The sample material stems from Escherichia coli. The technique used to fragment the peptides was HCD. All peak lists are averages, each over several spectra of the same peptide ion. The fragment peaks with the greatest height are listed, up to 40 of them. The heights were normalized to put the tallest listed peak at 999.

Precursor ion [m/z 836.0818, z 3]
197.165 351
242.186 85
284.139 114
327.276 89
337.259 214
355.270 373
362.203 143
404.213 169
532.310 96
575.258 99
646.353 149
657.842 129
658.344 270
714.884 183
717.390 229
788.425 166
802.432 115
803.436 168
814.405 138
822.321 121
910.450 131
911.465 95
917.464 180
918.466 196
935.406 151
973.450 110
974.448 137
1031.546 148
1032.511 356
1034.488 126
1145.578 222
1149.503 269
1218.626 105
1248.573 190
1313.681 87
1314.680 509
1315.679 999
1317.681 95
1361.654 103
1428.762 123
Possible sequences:
1) KDEDGNYLVDVILDEAANKGT[+42.0106]GK [confident]
Mods: acetylation on T21; Calculated mass: 2505.2235 Da; Protein: 6-phosphogluconate dehydrogenase, decarboxylating (gnd, P00350); Taxon: Escherichia coli; Order taken from the database: K1-Y7, G20-K23
Identified fragments:
404.213	y4
532.310	y5
646.353	y6
717.390	y7
788.425	y8
917.464	y9
1032.511	y10
1145.578	y11
822.321	b7
935.406	b8
1034.488	b9
1149.503	b10
575.258	b10(2+)
1248.573	b11
1361.654	b12
918.466	y9 isotope